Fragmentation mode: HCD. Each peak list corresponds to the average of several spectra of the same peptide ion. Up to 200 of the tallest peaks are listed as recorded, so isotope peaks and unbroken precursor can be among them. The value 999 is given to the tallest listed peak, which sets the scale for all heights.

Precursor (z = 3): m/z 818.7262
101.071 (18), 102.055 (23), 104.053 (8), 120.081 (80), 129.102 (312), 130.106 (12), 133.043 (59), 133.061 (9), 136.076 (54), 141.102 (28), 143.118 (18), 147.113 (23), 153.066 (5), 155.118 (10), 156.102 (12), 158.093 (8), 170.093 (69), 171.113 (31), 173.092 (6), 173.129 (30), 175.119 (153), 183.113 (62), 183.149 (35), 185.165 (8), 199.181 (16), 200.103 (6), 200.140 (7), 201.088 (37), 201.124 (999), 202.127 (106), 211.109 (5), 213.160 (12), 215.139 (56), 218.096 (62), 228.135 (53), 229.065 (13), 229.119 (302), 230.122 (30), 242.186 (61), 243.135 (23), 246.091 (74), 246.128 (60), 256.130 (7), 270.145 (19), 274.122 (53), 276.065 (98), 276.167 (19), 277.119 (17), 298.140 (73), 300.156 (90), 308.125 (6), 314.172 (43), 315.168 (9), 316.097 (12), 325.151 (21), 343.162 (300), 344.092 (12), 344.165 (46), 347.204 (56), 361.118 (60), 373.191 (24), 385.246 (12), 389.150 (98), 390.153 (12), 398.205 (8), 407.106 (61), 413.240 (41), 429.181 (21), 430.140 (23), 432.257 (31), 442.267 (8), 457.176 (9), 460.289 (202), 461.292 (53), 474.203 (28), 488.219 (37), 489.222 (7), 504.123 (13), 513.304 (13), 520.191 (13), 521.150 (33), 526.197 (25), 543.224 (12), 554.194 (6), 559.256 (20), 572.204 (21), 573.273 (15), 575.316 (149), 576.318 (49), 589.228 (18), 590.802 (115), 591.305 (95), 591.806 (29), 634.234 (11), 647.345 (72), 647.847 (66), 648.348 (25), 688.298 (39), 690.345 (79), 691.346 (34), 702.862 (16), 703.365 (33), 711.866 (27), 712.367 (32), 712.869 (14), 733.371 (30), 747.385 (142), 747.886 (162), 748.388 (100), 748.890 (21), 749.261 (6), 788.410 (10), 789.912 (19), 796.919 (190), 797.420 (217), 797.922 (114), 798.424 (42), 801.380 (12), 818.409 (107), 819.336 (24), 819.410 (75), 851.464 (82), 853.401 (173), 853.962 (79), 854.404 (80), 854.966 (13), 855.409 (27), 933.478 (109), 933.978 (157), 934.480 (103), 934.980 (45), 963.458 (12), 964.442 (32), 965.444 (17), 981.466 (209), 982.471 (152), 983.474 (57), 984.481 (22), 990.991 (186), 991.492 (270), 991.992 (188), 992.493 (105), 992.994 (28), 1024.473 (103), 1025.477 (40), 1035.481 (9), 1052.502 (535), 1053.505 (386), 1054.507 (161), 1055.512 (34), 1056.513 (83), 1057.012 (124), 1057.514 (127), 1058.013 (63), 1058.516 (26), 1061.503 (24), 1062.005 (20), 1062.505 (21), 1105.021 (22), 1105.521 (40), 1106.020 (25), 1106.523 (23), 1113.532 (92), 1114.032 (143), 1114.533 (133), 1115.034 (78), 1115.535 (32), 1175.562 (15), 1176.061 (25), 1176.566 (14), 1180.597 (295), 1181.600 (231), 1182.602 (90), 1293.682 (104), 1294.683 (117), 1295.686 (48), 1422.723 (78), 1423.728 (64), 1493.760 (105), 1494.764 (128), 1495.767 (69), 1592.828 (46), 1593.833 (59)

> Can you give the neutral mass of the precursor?
The calculation (m/z − 1.00728) × 3 returns 2453.157 Da.

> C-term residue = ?
Residue: arginine (R).

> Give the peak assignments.
a2 (201.124), y9 (1052.502), y9+i (1053.505), b2 (229.119), b3 (343.162), y10 (1180.597), y17(2+)+i (991.492), y10+i (1181.600), y14(2+)+i (797.420), y8 (981.466), y4 (460.289), y14(2+) (796.919), y17(2+)+2i (991.992), y17(2+) (990.991), y7 (853.401), y13(2+)+i (747.886), y9+2i (1054.507), y16(2+)+i (933.978), y1 (175.119), y8+i (982.471), y5 (575.316), y19(2+)+i (1114.032), y13(2+) (747.385), y19(2+)+2i (1114.533), y13+i (1494.764), y18(2+)+2i (1057.514), y18(2+)+i (1057.012), y11+i (1294.683), y10(2+) (590.802), y14(2+)+2i (797.922), y16(2+) (933.478), a2+i (202.127), y17(2+)+3i (992.493), y13 (1493.760), y11 (1293.682), y16(2+)+2i (934.480), y13(2+)+2i (748.388), internal DC[Carbamidomethyl]I (389.150), internal DC[Carbamidomethyl] (276.065), y10(2+)+i (591.305), y19(2+) (1113.532), internal VAE (300.156), y10+2i (1182.602), y18(2+) (1056.513), y7+i (854.404), y6 (690.345), y12 (1422.723), y19(2+)+3i (1115.034), internal NM (246.091), y11(2+) (647.345), y13+2i (1495.767), y11(2+)+i (647.847), y12+i (1423.728), y18(2+)+3i (1058.013), internal NM-CO (218.096), internal IK (242.186), internal MDC[Carbamidomethyl] (407.106), internal NMD (361.118), internal C[Carbamidomethyl]I-CO (246.128), immonium C(cam) (133.043), y14+i (1593.833), y8+2i (983.474), internal EI-CO (215.139), y3 (347.204), immonium Y (136.076), internal LN (228.135), y4+i (461.292), internal C[Carbamidomethyl]I (274.122), y5+i (576.318), y11+2i (1295.686), b3+i (344.165), y14 (1592.828), y16(2+)+3i (934.980), internal AEI (314.172), y14(2+)+3i (798.424), internal IVAE (413.240), y19-NH3(2+)+i (1105.521), internal AE (201.088), internal DC[Carbamidomethyl]IV (488.219), y6+i (691.346), y9+3i (1055.512), internal NMDC[Carbamidomethyl] (521.150), y12(2+)+i (712.367), y8-NH3 (964.442), internal VA (171.113), b2+i (230.122), y10(2+)+2i (591.806), b4 (474.203), y7+2i (855.409), y12(2+) (711.866), y11(2+)+2i (648.348), y19-NH3(2+)+2i (1106.020), internal C[Carbamidomethyl]IV (373.191), internal EI (243.135), immonium E (102.055), y19-NH3(2+)+3i (1106.523), y8+3i (984.481), y19-NH3(2+) (1105.021), b3-H2O (325.151), y13(2+)+3i (748.890), b5-NH3 (572.204), y2 (276.167), internal VA-CO (143.118), b5 (589.228), immonium Q (101.071), y8-NH3+i (965.444), y12-H2O(2+) (702.862), y12(2+)+2i (712.869), internal MDC[Carbamidomethyl]I (520.191), b14(2+) (801.380), internal IV (213.160), y8-H2O (963.458), internal DC[Carbamidomethyl]I+i (390.153), y14-NH3(2+) (788.410), a3 (315.168), y9-NH3 (1035.481), b4-NH3 (457.176), y1-NH3 (158.093), immonium M (104.053), internal IV-CO (185.165), internal AEIK (442.267), internal DC[Carbamidomethyl]IV+i (489.222), internal KA (200.140), b6 (749.261), internal AQ (200.103), internal AT (173.092), b2-H2O (211.109)

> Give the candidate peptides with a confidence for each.
DLNMDC[Carbamidomethyl]IVAEIKAQYDDIATR
Probability: 99%

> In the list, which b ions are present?
b2, b3, b4, b5, b6 and b14.

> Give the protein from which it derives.
Keratin, type II cuticular Hb3 (KRT83, P78385), residues 273 to 293.

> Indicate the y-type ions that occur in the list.
y1, y2, y3, y4, y5, y6, y7, y8, y9, y10, y11, y12, y13, y14, y16, y17, y18 and y19.

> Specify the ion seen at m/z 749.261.
You are looking at b6 at m/z 749.261, which corresponds to the first 6 residues (DLNMDC), charge 1+.